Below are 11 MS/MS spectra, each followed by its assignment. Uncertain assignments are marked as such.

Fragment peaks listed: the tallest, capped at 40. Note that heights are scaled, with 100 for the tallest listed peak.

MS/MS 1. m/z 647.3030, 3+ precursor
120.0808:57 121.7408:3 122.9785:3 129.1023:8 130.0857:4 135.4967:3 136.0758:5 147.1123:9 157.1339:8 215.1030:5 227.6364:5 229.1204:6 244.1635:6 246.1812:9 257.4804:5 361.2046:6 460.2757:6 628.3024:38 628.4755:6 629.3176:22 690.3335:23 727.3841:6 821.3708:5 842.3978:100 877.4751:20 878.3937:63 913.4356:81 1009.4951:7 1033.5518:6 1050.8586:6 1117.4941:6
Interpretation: RLQDDVDAFGMDDVDVK at M+2
ID confidence: firm, 99%
Interpreted peaks:
120.0808 57 imm(F)
121.7408 3 unassigned
122.9785 3 unassigned
129.1023 8 y1-H2O
130.0857 4 y1-NH3
135.4967 3 unassigned
136.0758 5 unassigned
147.1123 9 y1
157.1339 8 unassigned
215.1030 5 int(DV)
227.6364 5 unassigned
229.1204 6 unassigned
244.1635 6 unassigned
246.1812 9 y2
257.4804 5 unassigned
361.2046 6 y3
460.2757 6 y4
628.3024 38 b5
628.4755 6 unassigned
629.3176 22 unassigned
690.3335 23 y6
727.3841 6 unassigned
821.3708 5 y7
842.3978 100 b7
877.4751 20 unassigned
878.3937 63 y8
913.4356 81 b8
1009.4951 7 unassigned
1033.5518 6 unassigned
1050.8586 6 unassigned
1117.4941 6 unassigned

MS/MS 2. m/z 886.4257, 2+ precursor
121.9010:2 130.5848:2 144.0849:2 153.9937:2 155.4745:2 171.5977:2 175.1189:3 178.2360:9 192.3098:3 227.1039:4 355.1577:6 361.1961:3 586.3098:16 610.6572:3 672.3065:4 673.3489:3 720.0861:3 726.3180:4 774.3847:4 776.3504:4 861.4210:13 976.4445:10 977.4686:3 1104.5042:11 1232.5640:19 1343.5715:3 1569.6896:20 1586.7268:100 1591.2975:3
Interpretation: LAPEQQQDSTSPQWR at M+1
ID confidence: firm, 99%
Interpreted peaks:
121.9010 2 unassigned
130.5848 2 unassigned
144.0849 2 unassigned
153.9937 2 unassigned
155.4745 2 unassigned
171.5977 2 unassigned
175.1189 3 y1
178.2360 9 unassigned
192.3098 3 unassigned
227.1039 4 int(PE)
355.1577 6 unassigned
361.1961 3 y2
586.3098 16 y4
610.6572 3 unassigned
672.3065 4 y11-NH3²⁺
673.3489 3 y5
720.0861 3 unassigned
726.3180 4 unassigned
774.3847 4 y6
776.3504 4 unassigned
861.4210 13 y7
976.4445 10 y8
977.4686 3 unassigned
1104.5042 11 y9
1232.5640 19 y10
1343.5715 3 unassigned
1569.6896 20 y13-NH3
1586.7268 100 y13
1591.2975 3 unassigned

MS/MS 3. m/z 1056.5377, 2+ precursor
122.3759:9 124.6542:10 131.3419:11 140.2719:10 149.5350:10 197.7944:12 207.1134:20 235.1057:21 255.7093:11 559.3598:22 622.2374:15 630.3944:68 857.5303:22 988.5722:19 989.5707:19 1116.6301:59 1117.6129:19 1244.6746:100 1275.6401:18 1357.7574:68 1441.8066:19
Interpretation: SFVDSAM[Oxidation]LQQMQVAGLLTR at M+1
ID confidence: good, 90%
Interpreted peaks:
122.3759 9 unassigned
124.6542 10 unassigned
131.3419 11 unassigned
140.2719 10 unassigned
149.5350 10 unassigned
197.7944 12 unassigned
207.1134 20 a2
235.1057 21 b2
255.7093 11 unassigned
559.3598 22 y5
622.2374 15 unassigned
630.3944 68 y6
857.5303 22 y8
988.5722 19 y9
989.5707 19 y9 13C
1116.6301 59 y10
1117.6129 19 unassigned
1244.6746 100 y11
1275.6401 18 unassigned
1357.7574 68 y12
1441.8066 19 unassigned

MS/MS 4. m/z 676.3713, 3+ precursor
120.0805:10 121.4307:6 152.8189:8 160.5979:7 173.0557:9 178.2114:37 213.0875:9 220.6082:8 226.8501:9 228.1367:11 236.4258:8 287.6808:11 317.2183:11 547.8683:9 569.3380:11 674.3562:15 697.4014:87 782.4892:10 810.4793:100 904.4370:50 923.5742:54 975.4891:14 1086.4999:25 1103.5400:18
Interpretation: IRGLEQLLQATEGNADGLK at M+1
ID confidence: good, 85%
Next best: LRGLEQLLQATEGNADGLK at M+1, speculative, 5%
Mass alone cannot separate the I and L versions.
Interpreted peaks (best match):
120.0805 10 unassigned
121.4307 6 unassigned
152.8189 8 unassigned
160.5979 7 unassigned
173.0557 9 int(DG)
178.2114 37 unassigned
213.0875 9 unassigned
220.6082 8 unassigned
226.8501 9 unassigned
228.1367 11 unassigned
236.4258 8 unassigned
287.6808 11 unassigned
317.2183 11 y3
547.8683 9 unassigned
569.3380 11 b5
674.3562 15 y7
697.4014 87 b6
782.4892 10 a7
810.4793 100 b7
904.4370 50 y9
923.5742 54 b8
975.4891 14 y10
1086.4999 25 y11-NH3
1103.5400 18 y11

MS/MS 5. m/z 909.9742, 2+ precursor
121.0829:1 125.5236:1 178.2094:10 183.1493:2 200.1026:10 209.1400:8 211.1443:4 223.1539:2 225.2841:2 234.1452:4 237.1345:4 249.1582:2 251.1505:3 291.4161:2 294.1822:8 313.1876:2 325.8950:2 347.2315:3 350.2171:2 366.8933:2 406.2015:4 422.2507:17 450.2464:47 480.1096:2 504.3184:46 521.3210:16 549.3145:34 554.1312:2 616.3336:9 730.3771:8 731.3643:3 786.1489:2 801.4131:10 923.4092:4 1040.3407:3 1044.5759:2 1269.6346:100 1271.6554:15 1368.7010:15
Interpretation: AQLHVPELEAGGGPDLSK at M+1
ID confidence: firm, 99%
Interpreted peaks:
121.0829 1 unassigned
125.5236 1 unassigned
178.2094 10 unassigned
183.1493 2 unassigned
200.1026 10 b2
209.1400 8 int(HV-CO)
211.1443 4 unassigned
223.1539 2 int(LH-CO)
225.2841 2 unassigned
234.1452 4 y2
237.1345 4 int(HV)
249.1582 2 unassigned
251.1505 3 int(LH)
291.4161 2 unassigned
294.1822 8 unassigned
313.1876 2 b3
325.8950 2 unassigned
347.2315 3 y3
350.2171 2 int(LHV)
366.8933 2 unassigned
406.2015 4 unassigned
422.2507 17 a4
450.2464 47 b4
480.1096 2 unassigned
504.3184 46 unassigned
521.3210 16 a5
549.3145 34 b5
554.1312 2 unassigned
616.3336 9 y6
730.3771 8 y8
731.3643 3 unassigned
786.1489 2 unassigned
801.4131 10 y9
923.4092 4 unassigned
1040.3407 3 unassigned
1044.5759 2 unassigned
1269.6346 100 y13
1271.6554 15 unassigned
1368.7010 15 y14

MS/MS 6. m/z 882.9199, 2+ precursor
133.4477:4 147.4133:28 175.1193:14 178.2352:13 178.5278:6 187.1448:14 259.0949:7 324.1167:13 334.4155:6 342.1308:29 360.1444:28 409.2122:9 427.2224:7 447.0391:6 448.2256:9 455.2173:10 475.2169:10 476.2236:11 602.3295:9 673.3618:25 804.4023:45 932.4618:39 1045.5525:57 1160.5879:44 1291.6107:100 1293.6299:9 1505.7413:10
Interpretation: EETIMDLQMAQLADR at M+1
ID confidence: firm, 99%
Interpreted peaks:
133.4477 4 unassigned
147.4133 28 unassigned
175.1193 14 y1
178.2352 13 unassigned
178.5278 6 unassigned
187.1448 14 unassigned
259.0949 7 b2
324.1167 13 unassigned
334.4155 6 unassigned
342.1308 29 b3-H2O
360.1444 28 b3
409.2122 9 unassigned
427.2224 7 unassigned
447.0391 6 unassigned
448.2256 9 unassigned
455.2173 10 b4-H2O
475.2169 10 unassigned
476.2236 11 unassigned
602.3295 9 y5
673.3618 25 y6
804.4023 45 y7
932.4618 39 y8
1045.5525 57 y9
1160.5879 44 y10
1291.6107 100 y11
1293.6299 9 unassigned
1505.7413 10 y13

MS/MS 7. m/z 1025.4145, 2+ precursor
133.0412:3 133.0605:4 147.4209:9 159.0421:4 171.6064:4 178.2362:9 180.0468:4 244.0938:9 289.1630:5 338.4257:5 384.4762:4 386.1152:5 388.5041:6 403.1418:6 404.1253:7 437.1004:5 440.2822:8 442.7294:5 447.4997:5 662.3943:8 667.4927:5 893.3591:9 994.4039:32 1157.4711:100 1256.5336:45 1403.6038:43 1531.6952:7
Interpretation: DQC[Carbamidomethyl]NQFVYTGC[Carbamidomethyl]SGNENR at M+1
ID confidence: firm, 99%
Interpreted peaks:
133.0412 3 unassigned
133.0605 4 unassigned
147.4209 9 unassigned
159.0421 4 unassigned
171.6064 4 unassigned
178.2362 9 unassigned
180.0468 4 unassigned
244.0938 9 b2
289.1630 5 y2
338.4257 5 unassigned
384.4762 4 unassigned
386.1152 5 b3-H2O
388.5041 6 unassigned
403.1418 6 int(QC[Carbamidomethyl]N)
404.1253 7 b3
437.1004 5 unassigned
440.2822 8 unassigned
442.7294 5 unassigned
447.4997 5 unassigned
662.3943 8 unassigned
667.4927 5 unassigned
893.3591 9 y8
994.4039 32 y9
1157.4711 100 y10
1256.5336 45 y11
1403.6038 43 y12
1531.6952 7 unassigned

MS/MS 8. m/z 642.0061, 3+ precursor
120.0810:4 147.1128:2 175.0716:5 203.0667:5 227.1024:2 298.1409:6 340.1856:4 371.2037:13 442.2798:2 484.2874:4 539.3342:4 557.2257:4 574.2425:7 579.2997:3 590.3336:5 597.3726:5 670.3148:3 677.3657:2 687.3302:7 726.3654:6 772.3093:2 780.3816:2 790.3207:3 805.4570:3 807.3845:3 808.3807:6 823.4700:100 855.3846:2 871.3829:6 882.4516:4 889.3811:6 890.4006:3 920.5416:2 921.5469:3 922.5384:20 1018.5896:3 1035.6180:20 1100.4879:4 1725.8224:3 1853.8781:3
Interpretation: DSLN[Deamidated]GTSNVLVPEIIHSK
ID confidence: fair, 75%
Next best: DSLNGTSN[Deamidated]VLVPEIIHSK, speculative, 20%
Positional isomers that this scan does not fully resolve.
Interpreted peaks (best match):
120.0810 4 unassigned
147.1128 2 y1
175.0716 5 a2
203.0667 5 b2
227.1024 2 int(PE)
298.1409 6 b3-H2O
340.1856 4 int(PEI)
371.2037 13 y3
442.2798 2 unassigned
484.2874 4 y4
539.3342 4 unassigned
557.2257 4 unassigned
574.2425 7 unassigned
579.2997 3 unassigned
590.3336 5 int(PEIIH)
597.3726 5 y5
670.3148 3 unassigned
677.3657 2 int(PEIIHS)
687.3302 7 unassigned
726.3654 6 unassigned
772.3093 2 b8-H2O
780.3816 2 unassigned
790.3207 3 b8
805.4570 3 y7-H2O
807.3845 3 unassigned
808.3807 6 unassigned
823.4700 100 y7
855.3846 2 unassigned
871.3829 6 b9-H2O
882.4516 4 unassigned
889.3811 6 b9
890.4006 3 unassigned
920.5416 2 unassigned
921.5469 3 unassigned
922.5384 20 y8
1018.5896 3 y9-NH3
1035.6180 20 y9
1100.4879 4 unassigned
1725.8224 3 unassigned
1853.8781 3 unassigned

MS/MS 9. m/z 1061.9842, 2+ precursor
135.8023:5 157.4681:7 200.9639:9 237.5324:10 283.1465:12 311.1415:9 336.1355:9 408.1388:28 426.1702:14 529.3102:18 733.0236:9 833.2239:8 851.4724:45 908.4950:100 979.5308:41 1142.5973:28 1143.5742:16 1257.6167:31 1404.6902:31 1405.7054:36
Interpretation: YDEFYFDYAGPPQPSAVR at M+1
ID confidence: good, 90%
Interpreted peaks:
135.8023 5 unassigned
157.4681 7 unassigned
200.9639 9 unassigned
237.5324 10 unassigned
283.1465 12 int(FY-CO)
311.1415 9 int(FY)
336.1355 9 unassigned
408.1388 28 b3
426.1702 14 unassigned
529.3102 18 y5
733.0236 9 unassigned
833.2239 8 unassigned
851.4724 45 y8
908.4950 100 y9
979.5308 41 y10
1142.5973 28 y11
1143.5742 16 unassigned
1257.6167 31 y12
1404.6902 31 y13
1405.7054 36 y13 13C

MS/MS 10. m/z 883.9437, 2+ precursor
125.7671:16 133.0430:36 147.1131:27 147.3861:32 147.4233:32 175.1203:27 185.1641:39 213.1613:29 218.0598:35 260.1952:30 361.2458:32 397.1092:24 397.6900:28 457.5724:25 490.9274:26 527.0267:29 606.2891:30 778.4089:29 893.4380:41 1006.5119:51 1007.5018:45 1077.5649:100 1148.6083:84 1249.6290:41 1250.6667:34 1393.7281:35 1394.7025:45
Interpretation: VLC[Carbamidomethyl]GSTAALDSC[Carbamidomethyl]VATLK at M+1
ID confidence: firm, 99%
Interpreted peaks:
125.7671 16 unassigned
133.0430 36 imm(C(cam))
147.1131 27 y1
147.3861 32 unassigned
147.4233 32 unassigned
175.1203 27 unassigned
185.1641 39 a2
213.1613 29 b2
218.0598 35 int(C[Carbamidomethyl]G)
260.1952 30 y2
361.2458 32 y3
397.1092 24 unassigned
397.6900 28 unassigned
457.5724 25 unassigned
490.9274 26 unassigned
527.0267 29 unassigned
606.2891 30 unassigned
778.4089 29 y7
893.4380 41 y8
1006.5119 51 y9
1007.5018 45 unassigned
1077.5649 100 y10
1148.6083 84 y11
1249.6290 41 y12
1250.6667 34 unassigned
1393.7281 35 unassigned
1394.7025 45 unassigned

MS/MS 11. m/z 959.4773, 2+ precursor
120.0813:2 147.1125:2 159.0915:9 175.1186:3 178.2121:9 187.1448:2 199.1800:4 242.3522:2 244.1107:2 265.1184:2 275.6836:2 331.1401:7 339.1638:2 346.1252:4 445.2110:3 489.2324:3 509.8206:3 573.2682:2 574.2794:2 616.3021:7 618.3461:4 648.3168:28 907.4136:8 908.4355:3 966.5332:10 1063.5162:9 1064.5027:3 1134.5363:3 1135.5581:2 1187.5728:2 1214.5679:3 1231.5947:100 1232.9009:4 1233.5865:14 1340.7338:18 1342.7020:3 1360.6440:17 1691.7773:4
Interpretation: LLSGWEPAGVC[Carbamidomethyl]EALMQR at M+1
ID confidence: good, 90%
Interpreted peaks:
120.0813 2 unassigned
147.1125 2 unassigned
159.0915 9 imm(W)
175.1186 3 y1
178.2121 9 unassigned
187.1448 2 unassigned
199.1800 4 a2
242.3522 2 unassigned
244.1107 2 int(GW)
265.1184 2 unassigned
275.6836 2 unassigned
331.1401 7 int(SGW)
339.1638 2 unassigned
346.1252 4 unassigned
445.2110 3 int(EALM)
489.2324 3 unassigned
509.8206 3 unassigned
573.2682 2 unassigned
574.2794 2 unassigned
616.3021 7 y11²⁺
618.3461 4 y5
648.3168 28 unassigned
907.4136 8 y7
908.4355 3 unassigned
966.5332 10 unassigned
1063.5162 9 y9
1064.5027 3 unassigned
1134.5363 3 y10
1135.5581 2 unassigned
1187.5728 2 unassigned
1214.5679 3 y11-NH3
1231.5947 100 y11
1232.9009 4 unassigned
1233.5865 14 unassigned
1340.7338 18 unassigned
1342.7020 3 unassigned
1360.6440 17 y12
1691.7773 4 unassigned

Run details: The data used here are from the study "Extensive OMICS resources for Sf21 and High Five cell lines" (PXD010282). The study covers Spodoptera frugiperda and Trichoplusia ni. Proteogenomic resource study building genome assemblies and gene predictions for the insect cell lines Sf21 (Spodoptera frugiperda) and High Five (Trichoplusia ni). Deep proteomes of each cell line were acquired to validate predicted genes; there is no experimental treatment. Digestion was done with trypsin. Fragments with a clear isotope pattern were recalculated as singly charged ions.